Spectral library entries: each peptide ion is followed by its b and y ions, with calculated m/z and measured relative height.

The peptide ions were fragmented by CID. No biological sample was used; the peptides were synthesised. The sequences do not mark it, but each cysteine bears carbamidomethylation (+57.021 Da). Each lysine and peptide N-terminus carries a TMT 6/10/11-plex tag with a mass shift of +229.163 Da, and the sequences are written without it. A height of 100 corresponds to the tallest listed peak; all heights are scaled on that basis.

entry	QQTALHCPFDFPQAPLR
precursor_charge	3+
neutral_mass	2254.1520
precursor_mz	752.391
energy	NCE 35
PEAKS
358.229:2 [b1]
385.256:6 [y3]
414.740:2 [y7++]
454.761:35 [b6++]
456.293:9 [y4]
472.253:1 [y8++]
486.287:3 [b2]
534.777:87 [b7++]
545.788:4 [y9++]
583.303:3 [b8++]
584.352:4 [y5]
587.335:6 [b3]
594.314:13 [y10++]
656.837:17 [b9++]
658.372:33 [b4]
674.329:30 [y11++]
681.404:44 [y6]
714.351:100 [b10++]
742.859:12 [y12++]
771.456:79 [b5]
787.885:26 [b11++]
799.401:4 [y13++]
828.473:67 [y7]
834.919:5 [y14++]
836.411:2 [b12++]
885.443:3 [y15++]
900.440:6 [b13++]
908.515:35 [b6]
935.959:6 [b14++]
943.500:16 [y8]
949.473:3 [y16++]
984.485:1 [b15++]
1041.027:7 [b16++]
1068.546:13 [b7]
1090.568:6 [y9]
1187.621:98 [y10]
1347.651:21 [y11]
1484.710:1 [y12]

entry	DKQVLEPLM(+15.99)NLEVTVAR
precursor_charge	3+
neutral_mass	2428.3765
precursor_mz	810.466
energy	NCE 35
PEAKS
345.197:9 [b1]
415.760:13 [b3++]
446.272:9 [y4]
451.259:22 [y8++]
465.295:39 [b4++]
521.837:52 [b5++]
545.341:13 [y5]
586.358:100 [b6++]
629.845:26 [y11++]
634.884:13 [b7++]
674.383:17 [y6]
691.426:22 [b8++]
764.944:4 [b9++]
787.467:9 [y7]
821.966:4 [b10++]
878.508:9 [b11++]
901.510:22 [y8]
929.582:9 [b4]
943.029:9 [b12++]
992.563:4 [b13++]
1042.666:22 [b5]
1048.546:9 [y9]
1171.709:39 [b6]
1258.682:30 [y11]
1387.725:4 [y12]

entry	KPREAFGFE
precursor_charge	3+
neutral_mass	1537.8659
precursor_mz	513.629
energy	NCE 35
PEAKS
148.060:3 [y1]
294.218:6 [b1++]
295.129:9 [y2]
342.744:2 [b2++]
352.150:2 [y3]
420.795:5 [b3++]
428.203:12 [y7++]
476.730:11 [y8++]
485.316:17 [b4++]
499.219:20 [y4]
520.834:4 [b5++]
570.256:1 [y5]
587.428:3 [b1]
594.369:13 [b6++]
622.879:100 [b7++]
684.481:6 [b2]
696.414:75 [b8++]
952.452:6 [y8]

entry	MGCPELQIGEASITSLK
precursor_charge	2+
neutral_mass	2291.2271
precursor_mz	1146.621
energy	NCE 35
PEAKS
361.211:7 [b1]
376.276:24 [y1]
418.232:8 [b2]
489.360:14 [y2]
576.392:28 [y3]
578.263:42 [b3]
675.316:3 [b4]
677.440:44 [y4]
790.524:16 [y5]
804.358:58 [b5]
857.993:3 [y14++]
877.556:35 [y6]
917.442:45 [b6]
938.008:1 [y15++]
948.593:49 [y7]
966.519:1 [y16++]
1045.501:100 [b7]
1077.635:17 [y8]
1134.657:51 [y9]
1158.585:34 [b8]
1215.606:14 [b9]
1247.741:48 [y10]
1344.649:38 [b10]
1375.799:26 [y11]
1415.686:20 [b11]
1488.883:25 [y12]
1502.718:12 [b12]
1615.802:13 [b13]
1617.926:4 [y13]
1714.979:43 [y14]
1716.850:15 [b14]
1803.882:5 [b15]
1875.010:3 [y15]
1916.966:7 [b16]
1932.031:11 [y16]